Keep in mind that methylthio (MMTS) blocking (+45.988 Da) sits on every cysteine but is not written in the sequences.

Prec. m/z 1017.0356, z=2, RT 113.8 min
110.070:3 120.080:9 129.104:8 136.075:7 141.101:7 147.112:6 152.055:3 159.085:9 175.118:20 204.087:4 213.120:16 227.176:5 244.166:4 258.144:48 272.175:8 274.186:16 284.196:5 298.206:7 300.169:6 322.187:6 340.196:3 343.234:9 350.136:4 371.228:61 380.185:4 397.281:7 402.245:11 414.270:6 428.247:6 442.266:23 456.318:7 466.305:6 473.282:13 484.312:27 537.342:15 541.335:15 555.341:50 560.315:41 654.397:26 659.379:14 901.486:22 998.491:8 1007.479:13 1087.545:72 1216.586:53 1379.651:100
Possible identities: {"SAVLIAVYEGENQVSAQVR": "99%"}
Monoisotopic mass: 2032.0589 Da
Mass error: -1.1 ppm
Matched intensity: 69%
Bond coverage: 13 of 18
Protein match: Profilin (HPBE_LOCUS5595, A0A183FG55)
Species: Heligmosomoides polygyrus
Order taken from the database: S1-V3, A6-V7, G10-E11, N12-Q13
Marked peaks: Imm-Y at 136.075; y1 at 175.118; int(LI) at 227.176; b3 at 258.144; y2 at 274.186; int(AVL) at 284.196; a4 at 343.234; int(YEG) at 350.136; b4 at 371.228; int(AVLI) at 397.281; y3 at 402.245; a5 at 456.318; b5-H2O at 466.305; y4 at 473.282; b5 at 484.312; b6-H2O at 537.342; y5 at 560.315; y6 at 659.379; y8 at 901.486; y10 at 1087.545; y11 at 1216.586; y12 at 1379.651

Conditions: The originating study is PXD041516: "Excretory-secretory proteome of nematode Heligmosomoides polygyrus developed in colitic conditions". The sample analysed here came from Heligmosomoides polygyrus bakeri. Sample conditions: material: excretory-secretory products; time: L4 stage (6 days post infection). Proteins were cut into peptides with trypsin. Which instrument? LTQ Orbitrap Elite.